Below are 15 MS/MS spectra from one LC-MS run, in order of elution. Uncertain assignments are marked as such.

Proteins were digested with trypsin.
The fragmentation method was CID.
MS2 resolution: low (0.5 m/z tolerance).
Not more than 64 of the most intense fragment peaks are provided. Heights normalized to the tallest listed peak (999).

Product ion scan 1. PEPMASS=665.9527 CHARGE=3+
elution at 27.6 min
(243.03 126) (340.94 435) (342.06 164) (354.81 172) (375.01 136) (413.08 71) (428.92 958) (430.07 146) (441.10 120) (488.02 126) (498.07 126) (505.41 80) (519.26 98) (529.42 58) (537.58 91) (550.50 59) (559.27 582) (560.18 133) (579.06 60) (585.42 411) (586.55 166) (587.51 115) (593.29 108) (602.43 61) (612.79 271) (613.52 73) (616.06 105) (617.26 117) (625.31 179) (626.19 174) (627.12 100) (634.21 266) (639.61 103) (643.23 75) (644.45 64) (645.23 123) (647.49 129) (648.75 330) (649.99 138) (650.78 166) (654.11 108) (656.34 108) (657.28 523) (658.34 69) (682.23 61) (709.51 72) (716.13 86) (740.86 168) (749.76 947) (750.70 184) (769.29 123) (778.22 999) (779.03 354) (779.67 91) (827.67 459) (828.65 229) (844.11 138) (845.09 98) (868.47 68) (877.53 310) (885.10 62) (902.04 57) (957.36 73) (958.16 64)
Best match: LEVVGPGGDPEGGHGDDDHH
Conf.: 0.90
Mass error: +0.4 ppm
Cleavages seen: 5 of 19
Neutral mass: 1994.836 Da
Order not shown by the fragments: L1-E2, P6-G8, D9-H20
Peak identities: 243.03 -> b2, 441.10 -> b4, 529.42 -> y10-H2O++, 585.42 -> y18+++, 709.51 -> b8, 749.76 -> y15++, 778.22 -> y16++, 827.67 -> y17++, 868.47 -> y18-H2O++, 877.53 -> y18++

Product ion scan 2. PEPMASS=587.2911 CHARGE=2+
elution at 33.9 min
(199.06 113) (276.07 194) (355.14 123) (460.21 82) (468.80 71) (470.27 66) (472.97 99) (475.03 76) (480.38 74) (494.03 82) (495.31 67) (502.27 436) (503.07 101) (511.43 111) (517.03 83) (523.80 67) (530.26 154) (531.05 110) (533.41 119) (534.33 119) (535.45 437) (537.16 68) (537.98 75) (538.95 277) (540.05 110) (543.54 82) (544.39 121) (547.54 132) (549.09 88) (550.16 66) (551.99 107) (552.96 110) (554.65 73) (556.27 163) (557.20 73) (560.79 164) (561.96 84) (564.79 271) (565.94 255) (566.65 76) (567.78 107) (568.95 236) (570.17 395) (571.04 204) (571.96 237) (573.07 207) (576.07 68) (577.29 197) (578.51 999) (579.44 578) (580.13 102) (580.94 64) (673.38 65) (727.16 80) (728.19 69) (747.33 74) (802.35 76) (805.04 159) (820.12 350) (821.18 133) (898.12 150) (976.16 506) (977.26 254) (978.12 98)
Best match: IGPTGLEDDTR
Conf.: 0.95
Mass error: +0.3 ppm
Cleavages seen: 4 of 10
Neutral mass: 1172.568 Da
Order not shown by the fragments: I1-G2, P3-T4, G5-L6, E7-D9, T10-R11
Peak identities: 276.07 -> y2, 502.27 -> y9++, 538.95 -> b6, 540.05 -> b6 M+1, 578.51 -> precursor-H2O++, 805.04 -> y7, 898.12 -> b9

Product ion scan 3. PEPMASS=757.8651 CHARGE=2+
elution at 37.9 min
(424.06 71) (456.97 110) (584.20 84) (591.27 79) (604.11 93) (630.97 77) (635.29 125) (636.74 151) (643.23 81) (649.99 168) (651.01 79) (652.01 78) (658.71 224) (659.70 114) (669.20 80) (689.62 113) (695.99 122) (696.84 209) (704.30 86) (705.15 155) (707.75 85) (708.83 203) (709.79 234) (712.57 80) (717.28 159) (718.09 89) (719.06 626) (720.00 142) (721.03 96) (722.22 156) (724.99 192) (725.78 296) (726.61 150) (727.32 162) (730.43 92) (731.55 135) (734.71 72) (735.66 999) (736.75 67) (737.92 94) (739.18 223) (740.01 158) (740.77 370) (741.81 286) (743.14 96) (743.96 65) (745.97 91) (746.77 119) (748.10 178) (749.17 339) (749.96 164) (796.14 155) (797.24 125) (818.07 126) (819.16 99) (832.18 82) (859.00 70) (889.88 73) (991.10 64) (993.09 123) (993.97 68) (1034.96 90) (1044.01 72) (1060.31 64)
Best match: VVQQEIVDM[Oxidation]YM[Oxidation]K
Conf.: 0.99
Mass error: -0.0 ppm
Cleavages seen: 4 of 11
Neutral mass: 1513.716 Da
Order not shown by the fragments: V1-Q4, I6-V7, M9-K12
Peak identities: 584.20 -> b5, 604.11 -> y4, 719.06 -> y5, 720.00 -> y5 M+1, 749.17 -> precursor-H2O++, 1060.31 -> y8

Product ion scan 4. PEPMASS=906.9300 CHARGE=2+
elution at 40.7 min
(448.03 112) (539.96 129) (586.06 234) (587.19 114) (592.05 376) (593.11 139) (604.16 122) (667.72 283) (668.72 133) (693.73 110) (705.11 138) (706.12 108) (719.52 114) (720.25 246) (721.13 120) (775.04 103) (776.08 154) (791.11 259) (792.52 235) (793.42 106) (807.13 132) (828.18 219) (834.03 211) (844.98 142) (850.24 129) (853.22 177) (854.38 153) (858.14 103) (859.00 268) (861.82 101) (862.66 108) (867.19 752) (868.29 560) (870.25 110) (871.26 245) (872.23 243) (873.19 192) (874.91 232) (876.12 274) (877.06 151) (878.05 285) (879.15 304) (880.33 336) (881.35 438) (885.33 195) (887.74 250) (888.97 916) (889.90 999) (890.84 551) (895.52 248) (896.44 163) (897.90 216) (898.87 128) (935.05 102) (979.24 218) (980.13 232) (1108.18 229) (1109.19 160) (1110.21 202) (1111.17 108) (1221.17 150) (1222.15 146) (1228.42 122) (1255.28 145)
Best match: EVEEAFETSAQGSTSIK
Conf.: 0.99
Mass error: +1.6 ppm
Cleavages seen: 8 of 16
Neutral mass: 1811.845 Da
Order not shown by the fragments: E1-A5, G12-S13, T14-K17
Peak identities: 448.03 -> y4, 539.96 -> b5-H2O, 592.05 -> y6, 593.11 -> y6 M+1, 705.11 -> b6, 720.25 -> y7, 721.13 -> y7 M+1, 791.11 -> y8, 834.03 -> b7, 878.05 -> y9, 897.90 -> precursor-H2O++, 935.05 -> b8, 979.24 -> y10, 1108.18 -> y11, 1109.19 -> y11 M+1, 1221.17 -> b11, 1255.28 -> y12

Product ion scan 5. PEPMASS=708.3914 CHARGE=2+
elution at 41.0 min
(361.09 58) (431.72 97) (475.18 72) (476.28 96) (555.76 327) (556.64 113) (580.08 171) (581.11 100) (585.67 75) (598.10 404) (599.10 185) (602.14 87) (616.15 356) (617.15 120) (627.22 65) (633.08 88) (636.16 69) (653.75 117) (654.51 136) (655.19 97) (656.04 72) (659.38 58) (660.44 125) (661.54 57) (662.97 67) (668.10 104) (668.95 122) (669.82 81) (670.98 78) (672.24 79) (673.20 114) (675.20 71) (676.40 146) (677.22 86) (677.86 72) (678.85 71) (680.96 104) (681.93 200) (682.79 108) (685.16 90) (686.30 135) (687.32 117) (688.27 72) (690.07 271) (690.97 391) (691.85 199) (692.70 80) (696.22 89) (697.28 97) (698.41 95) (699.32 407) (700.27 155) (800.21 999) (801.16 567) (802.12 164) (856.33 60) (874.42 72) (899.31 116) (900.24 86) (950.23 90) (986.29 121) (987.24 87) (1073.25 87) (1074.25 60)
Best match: LASASSVPEVQLSK
Conf.: 0.90
Mass error: +1.1 ppm
Cleavages seen: 5 of 13
Neutral mass: 1414.768 Da
Order not shown by the fragments: L1-A4, P8-V10, Q11-K14
Peak identities: 475.18 -> y4, 598.10 -> b7-H2O, 599.10 -> b7-H2O M+1, 616.15 -> b7, 617.15 -> b7 M+1, 685.16 -> y6-H2O or a8, 699.32 -> precursor-H2O++, 800.21 -> y7, 801.16 -> y7 M+1, 899.31 -> y8, 986.29 -> y9, 987.24 -> y9 M+1, 1073.25 -> y10, 1074.25 -> y10 M+1

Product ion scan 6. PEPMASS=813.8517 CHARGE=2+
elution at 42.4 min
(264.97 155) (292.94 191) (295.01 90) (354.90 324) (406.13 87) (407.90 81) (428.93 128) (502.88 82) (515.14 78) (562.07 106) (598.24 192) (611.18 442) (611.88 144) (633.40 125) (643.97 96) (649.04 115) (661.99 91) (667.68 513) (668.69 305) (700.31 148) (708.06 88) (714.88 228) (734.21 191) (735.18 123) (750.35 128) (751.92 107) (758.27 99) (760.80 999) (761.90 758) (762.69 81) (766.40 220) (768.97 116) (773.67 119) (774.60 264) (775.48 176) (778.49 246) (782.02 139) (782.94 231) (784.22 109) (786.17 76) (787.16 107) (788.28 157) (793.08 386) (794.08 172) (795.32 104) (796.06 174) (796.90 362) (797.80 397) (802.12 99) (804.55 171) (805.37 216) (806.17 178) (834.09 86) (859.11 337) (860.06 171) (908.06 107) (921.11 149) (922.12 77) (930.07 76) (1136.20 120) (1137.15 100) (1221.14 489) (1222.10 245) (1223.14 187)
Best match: YELPTDDPDYENR
Conf.: 0.90
Mass error: +2.6 ppm
Cleavages seen: 5 of 12
Neutral mass: 1625.689 Da
Order not shown by the fragments: Y1-E2, T5-D6, P8-R13
Peak identities: 264.97 -> a2, 292.94 -> b2, 406.13 -> b3, 502.88 -> b4, 611.18 -> y10++, 667.68 -> y11++, 793.08 -> y6, 794.08 -> y6 M+1, 804.55 -> precursor-H2O++, 834.09 -> b7, 908.06 -> y7, 1221.14 -> y10, 1222.10 -> y10 M+1

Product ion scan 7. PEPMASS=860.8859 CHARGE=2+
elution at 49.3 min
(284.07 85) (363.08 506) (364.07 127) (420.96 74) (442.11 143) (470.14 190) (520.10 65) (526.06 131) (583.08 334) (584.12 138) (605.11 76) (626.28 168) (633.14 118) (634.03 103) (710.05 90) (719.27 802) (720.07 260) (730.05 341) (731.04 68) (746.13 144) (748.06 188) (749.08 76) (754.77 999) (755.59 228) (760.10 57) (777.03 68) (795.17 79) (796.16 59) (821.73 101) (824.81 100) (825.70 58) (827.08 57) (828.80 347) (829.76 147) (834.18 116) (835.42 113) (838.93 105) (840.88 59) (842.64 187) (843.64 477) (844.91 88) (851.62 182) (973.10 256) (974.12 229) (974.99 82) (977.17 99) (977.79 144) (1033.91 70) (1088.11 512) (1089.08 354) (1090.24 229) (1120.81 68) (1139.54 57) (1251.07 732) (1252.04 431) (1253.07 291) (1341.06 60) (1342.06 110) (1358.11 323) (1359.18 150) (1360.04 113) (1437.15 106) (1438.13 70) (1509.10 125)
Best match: LVAWYDNEM[Oxidation]GYSTR
Conf.: 0.99
Mass error: +0.6 ppm
Cleavages seen: 9 of 13
Neutral mass: 1719.757 Da
Order not shown by the fragments: L1-V2, N7-E8, S12-R14
Peak identities: 284.07 -> b3, 363.08 -> y3, 364.07 -> y3 M+1, 420.96 -> y7-H2O++, 442.11 -> a4, 470.14 -> b4, 526.06 -> y4, 583.08 -> y5, 584.12 -> y5 M+1, 605.11 -> a5, 626.28 -> y10++, 633.14 -> b5, 710.05 -> y11-H2O++, 719.27 -> y11++, 730.05 -> y6, 731.04 -> y6 M+1, 748.06 -> b6, 749.08 -> b6 M+1, 754.77 -> y12++, 795.17 -> y13-H2O++, 834.18 -> a7, 840.88 -> y7-H2O, 851.62 -> precursor-H2O++, 973.10 -> y8, 1088.11 -> y9, 1089.08 -> y9 M+1, 1251.07 -> y10, 1252.04 -> y10 M+1, 1358.11 -> b11, 1359.18 -> b11 M+1, 1437.15 -> y11, 1438.13 -> y11 M+1

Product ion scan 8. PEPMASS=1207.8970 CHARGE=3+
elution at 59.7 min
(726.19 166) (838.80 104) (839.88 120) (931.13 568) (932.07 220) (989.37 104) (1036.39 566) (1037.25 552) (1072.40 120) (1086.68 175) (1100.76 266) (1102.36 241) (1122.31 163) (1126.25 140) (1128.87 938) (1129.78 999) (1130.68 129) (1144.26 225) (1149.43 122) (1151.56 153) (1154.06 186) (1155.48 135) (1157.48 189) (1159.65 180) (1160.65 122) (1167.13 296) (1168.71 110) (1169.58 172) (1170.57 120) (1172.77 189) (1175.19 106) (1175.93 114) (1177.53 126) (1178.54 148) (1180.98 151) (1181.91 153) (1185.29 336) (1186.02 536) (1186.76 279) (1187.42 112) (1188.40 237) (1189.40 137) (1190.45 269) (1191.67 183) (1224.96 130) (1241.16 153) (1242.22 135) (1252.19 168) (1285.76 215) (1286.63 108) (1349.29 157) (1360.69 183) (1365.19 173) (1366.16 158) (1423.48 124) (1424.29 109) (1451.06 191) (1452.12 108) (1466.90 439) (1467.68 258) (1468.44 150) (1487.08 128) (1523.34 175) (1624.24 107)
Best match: FLDNSLSEM[Oxidation]AQIGKPNPSPEPQETC[Carbamidomethyl]AIC[Carbamidomethyl]C[Carbamidomethyl]LAK
Conf.: 0.90
Mass error: +2.0 ppm
Cleavages seen: 10 of 31
Neutral mass: 3620.669 Da
Order not shown by the fragments: F1-D3, N4-S5, E8-Q11, P15-N16, P17-E20, P21-K32
Peak identities: 931.13 -> y16++, 1036.39 -> y18++, 1086.68 -> b20++, 1100.76 -> y19++, 1128.87 -> y20++, 1186.02 -> y21++, 1423.48 -> y25++, 1466.90 -> y26++, 1523.34 -> y27++, 1624.24 -> y29++

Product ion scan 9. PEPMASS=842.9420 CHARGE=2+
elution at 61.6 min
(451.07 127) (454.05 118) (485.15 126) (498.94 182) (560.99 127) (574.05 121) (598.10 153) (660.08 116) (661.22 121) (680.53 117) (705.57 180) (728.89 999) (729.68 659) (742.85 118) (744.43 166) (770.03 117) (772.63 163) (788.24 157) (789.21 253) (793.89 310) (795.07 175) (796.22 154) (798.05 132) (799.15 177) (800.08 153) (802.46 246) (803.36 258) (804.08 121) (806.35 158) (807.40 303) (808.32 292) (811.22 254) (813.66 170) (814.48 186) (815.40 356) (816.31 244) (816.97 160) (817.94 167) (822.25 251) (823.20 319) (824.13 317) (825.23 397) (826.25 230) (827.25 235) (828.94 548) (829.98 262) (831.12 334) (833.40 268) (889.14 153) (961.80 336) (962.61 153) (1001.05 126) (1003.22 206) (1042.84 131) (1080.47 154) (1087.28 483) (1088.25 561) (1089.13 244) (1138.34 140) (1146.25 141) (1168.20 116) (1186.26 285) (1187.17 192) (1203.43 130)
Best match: AAGADIVGGDDLIEQIK
Conf.: 0.90
Mass error: +0.9 ppm
Cleavages seen: 4 of 16
Neutral mass: 1683.869 Da
Order not shown by the fragments: A2-I6, G8-D10, D11-K17
Peak identities: 498.94 -> b6, 598.10 -> b7, 807.40 -> y16++, 827.25 -> b10, 1087.28 -> y10, 1186.26 -> y11, 1187.17 -> y11 M+1

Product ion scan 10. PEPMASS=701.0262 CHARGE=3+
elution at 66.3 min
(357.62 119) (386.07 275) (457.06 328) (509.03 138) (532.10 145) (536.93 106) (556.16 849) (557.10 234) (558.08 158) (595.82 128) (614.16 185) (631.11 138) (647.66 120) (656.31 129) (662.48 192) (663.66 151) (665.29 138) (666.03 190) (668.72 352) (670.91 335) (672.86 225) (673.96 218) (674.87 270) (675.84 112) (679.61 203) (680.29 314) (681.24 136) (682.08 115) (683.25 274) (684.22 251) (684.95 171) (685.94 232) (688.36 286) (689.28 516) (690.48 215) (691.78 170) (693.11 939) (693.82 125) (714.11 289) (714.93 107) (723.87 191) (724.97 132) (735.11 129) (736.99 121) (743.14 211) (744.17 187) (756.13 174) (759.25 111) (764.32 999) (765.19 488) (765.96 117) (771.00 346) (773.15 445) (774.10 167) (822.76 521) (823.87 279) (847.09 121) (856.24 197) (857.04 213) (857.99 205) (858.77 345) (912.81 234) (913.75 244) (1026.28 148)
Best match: AGELTAAELDNLM[Oxidation]TVVANPR
Conf.: 0.90
Mass error: +2.2 ppm
Cleavages seen: 8 of 19
Neutral mass: 2100.057 Da
Order not shown by the fragments: A1-A7, D10-M13, N18-R20
Peak identities: 386.07 -> y3, 457.06 -> y4, 556.16 -> y5, 557.10 -> y5 M+1, 614.16 -> b7, 680.29 -> y12++, 723.87 -> b14++, 743.14 -> b8, 756.13 -> y7, 764.32 -> b15-H2O++, 773.15 -> b15++, 822.76 -> b16++, 856.24 -> b9, 858.77 -> b17++

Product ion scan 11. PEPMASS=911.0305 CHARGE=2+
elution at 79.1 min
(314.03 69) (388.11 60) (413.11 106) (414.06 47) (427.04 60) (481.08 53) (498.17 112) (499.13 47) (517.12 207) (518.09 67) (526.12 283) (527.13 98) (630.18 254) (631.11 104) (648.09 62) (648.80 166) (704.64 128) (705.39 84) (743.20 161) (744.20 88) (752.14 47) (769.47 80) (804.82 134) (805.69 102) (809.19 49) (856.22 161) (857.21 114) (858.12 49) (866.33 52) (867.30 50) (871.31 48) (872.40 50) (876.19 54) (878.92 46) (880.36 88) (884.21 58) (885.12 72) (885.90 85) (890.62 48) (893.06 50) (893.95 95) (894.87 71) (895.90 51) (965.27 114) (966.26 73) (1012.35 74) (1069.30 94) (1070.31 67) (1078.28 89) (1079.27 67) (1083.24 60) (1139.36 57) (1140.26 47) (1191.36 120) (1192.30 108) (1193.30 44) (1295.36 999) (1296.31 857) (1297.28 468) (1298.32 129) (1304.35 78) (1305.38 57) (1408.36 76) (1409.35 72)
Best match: LVAELPEGGVLLLENVR
Conf.: 0.50
Not ruled out: LVAEIPEGGVLLLENVR (0.50)
The sequence fits with Ile and with Leu.
Neutral mass: 1820.046 Da
Peak identities for the first candidate: 388.11 -> y3, 413.11 -> b4, 498.17 -> a5, 517.12 -> y4, 518.09 -> y4 M+1, 526.12 -> b5, 527.13 -> b5 M+1, 630.18 -> y5, 631.11 -> y5 M+1, 648.09 -> y12++, 704.64 -> y13++, 743.20 -> y6, 744.20 -> y6 M+1, 752.14 -> b7, 769.47 -> y14++, 804.82 -> y15++, 809.19 -> b8, 856.22 -> y7, 857.21 -> y7 M+1, 866.33 -> b9, 965.27 -> b10, 966.26 -> b10 M+1, 1012.35 -> y9, 1069.30 -> y10, 1070.31 -> y10 M+1, 1078.28 -> b11, 1079.27 -> b11 M+1, 1191.36 -> b12, 1192.30 -> b12 M+1, 1295.36 -> y12, 1296.31 -> y12 M+1, 1304.35 -> b13, 1305.38 -> b13 M+1

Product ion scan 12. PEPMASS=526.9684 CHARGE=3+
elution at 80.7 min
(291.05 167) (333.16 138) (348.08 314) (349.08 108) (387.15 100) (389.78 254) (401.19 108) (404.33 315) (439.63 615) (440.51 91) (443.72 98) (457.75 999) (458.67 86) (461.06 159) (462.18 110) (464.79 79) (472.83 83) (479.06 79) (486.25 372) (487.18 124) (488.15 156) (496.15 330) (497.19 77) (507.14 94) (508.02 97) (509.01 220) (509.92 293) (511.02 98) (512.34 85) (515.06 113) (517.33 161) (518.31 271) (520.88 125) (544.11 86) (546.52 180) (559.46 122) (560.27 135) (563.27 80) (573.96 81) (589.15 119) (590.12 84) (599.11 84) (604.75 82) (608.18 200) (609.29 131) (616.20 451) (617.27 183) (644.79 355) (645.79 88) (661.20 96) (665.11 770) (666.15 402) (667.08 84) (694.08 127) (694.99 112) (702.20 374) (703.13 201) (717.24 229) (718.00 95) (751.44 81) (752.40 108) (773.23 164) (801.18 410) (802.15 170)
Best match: YPLAVTGVLGFIGSGK
Conf.: 0.99
Mass error: +1.0 ppm
Cleavages seen: 8 of 15
Neutral mass: 1577.883 Da
Order not shown by the fragments: Y1-V5, T6-G7, S14-K16
Peak identities: 291.05 -> y3, 348.08 -> y4, 389.78 -> y8++, 401.19 -> b8++, 439.63 -> y9++, 457.75 -> b9++, 461.06 -> y5, 486.25 -> b10++, 518.31 -> y11++, 544.11 -> b5, 608.18 -> y6, 616.20 -> b12++, 644.79 -> b13++, 665.11 -> y7, 666.15 -> y7 M+1, 702.20 -> b7, 703.13 -> b7 M+1, 801.18 -> b8, 802.15 -> b8 M+1

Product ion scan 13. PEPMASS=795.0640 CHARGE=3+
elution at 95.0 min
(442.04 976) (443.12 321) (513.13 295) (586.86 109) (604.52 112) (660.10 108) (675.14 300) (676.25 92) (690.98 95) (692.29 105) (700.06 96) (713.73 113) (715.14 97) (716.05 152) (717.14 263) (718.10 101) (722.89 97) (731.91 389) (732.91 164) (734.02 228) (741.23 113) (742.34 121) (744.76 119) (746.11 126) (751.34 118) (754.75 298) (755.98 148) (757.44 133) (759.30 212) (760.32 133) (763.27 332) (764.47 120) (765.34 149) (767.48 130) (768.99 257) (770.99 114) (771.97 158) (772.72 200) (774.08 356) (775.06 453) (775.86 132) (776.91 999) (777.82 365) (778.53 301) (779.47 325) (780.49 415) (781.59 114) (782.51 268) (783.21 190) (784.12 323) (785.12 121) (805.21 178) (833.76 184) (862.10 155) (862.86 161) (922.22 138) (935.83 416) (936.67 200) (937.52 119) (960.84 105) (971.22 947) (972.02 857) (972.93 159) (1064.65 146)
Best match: LQAESDSGEFWVLFGGFAPIGR
Conf.: 0.90
Mass error: +2.4 ppm
Cleavages seen: 5 of 21
Neutral mass: 2382.170 Da
Order not shown by the fragments: L1-V12, G16-F17, A18-R22
Peak identities: 442.04 -> y4 or b4, 513.13 -> y5, 660.10 -> y6 or y12++, 675.14 -> b12++, 717.14 -> y7, 718.10 -> y7 M+1, 731.91 -> b13++, 774.08 -> y8, 805.21 -> b14++, 833.76 -> b15++, 935.83 -> b17++, 971.22 -> b18++ or y18++

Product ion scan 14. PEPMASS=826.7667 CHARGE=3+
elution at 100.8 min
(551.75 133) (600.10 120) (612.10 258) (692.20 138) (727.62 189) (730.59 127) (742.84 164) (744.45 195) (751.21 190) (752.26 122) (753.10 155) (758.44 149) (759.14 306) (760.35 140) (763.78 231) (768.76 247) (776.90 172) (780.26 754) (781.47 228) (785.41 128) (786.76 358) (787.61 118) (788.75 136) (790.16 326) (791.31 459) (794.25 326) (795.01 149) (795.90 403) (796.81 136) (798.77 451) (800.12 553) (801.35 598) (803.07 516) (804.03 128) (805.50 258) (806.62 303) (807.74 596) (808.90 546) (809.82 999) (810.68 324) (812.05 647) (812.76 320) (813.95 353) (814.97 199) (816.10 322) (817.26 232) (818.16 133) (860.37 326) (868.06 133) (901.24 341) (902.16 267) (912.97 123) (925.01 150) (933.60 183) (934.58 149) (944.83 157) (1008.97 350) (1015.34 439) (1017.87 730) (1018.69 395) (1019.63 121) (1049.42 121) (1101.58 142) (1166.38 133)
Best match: DLSQPIDVPLLDATVAAFYGTGSK
Conf.: 0.90
Mass error: +3.7 ppm
Cleavages seen: 6 of 23
Neutral mass: 2477.278 Da
Order not shown by the fragments: D1-Q4, P5-I6, D7-A13, T14-V15, F18-Y19, G20-K24
Peak identities: 759.14 -> y7, 816.10 -> b16-H2O++, 860.37 -> b17++, 901.24 -> y9, 912.97 -> y18++, 1015.34 -> b19++, 1017.87 -> y20++, 1101.58 -> y11

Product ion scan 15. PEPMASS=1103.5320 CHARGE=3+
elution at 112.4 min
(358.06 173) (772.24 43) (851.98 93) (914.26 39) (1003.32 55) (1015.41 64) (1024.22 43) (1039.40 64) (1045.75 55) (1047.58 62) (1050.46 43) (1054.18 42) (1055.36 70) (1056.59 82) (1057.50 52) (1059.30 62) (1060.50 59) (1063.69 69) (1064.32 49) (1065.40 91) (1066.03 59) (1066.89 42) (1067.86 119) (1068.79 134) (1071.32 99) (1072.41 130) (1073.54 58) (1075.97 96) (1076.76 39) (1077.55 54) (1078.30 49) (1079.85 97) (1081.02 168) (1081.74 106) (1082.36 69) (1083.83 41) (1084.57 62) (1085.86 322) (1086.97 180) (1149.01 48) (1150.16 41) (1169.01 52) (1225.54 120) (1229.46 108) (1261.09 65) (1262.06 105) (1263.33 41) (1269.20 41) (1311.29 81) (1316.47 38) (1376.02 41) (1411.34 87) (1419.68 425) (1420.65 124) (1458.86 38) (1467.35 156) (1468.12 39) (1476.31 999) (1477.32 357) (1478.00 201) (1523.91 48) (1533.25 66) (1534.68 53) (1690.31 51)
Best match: NQEDYSDPQALSDLLGSLFNELSTEAINPK
Conf.: 0.90
Mass error: +0.3 ppm
Cleavages seen: 10 of 29
Neutral mass: 3307.574 Da
Order not shown by the fragments: N1-D7, P8-Q9, L11-F19, N20-E21, T24-A26, P29-K30
Peak identities: 358.06 -> y3, 772.24 -> y7, 1047.58 -> b19++, 1059.30 -> b9-H2O, 1072.41 -> y20-H2O++ or y20-NH3++, 1077.55 -> b9, 1081.02 -> y20++, 1084.57 -> y10-NH3, 1169.01 -> b21++, 1225.54 -> b22++, 1229.46 -> y23++, 1269.20 -> b23++, 1419.68 -> b26++, 1467.35 -> b27-H2O++, 1476.31 -> b27++, 1533.25 -> b28++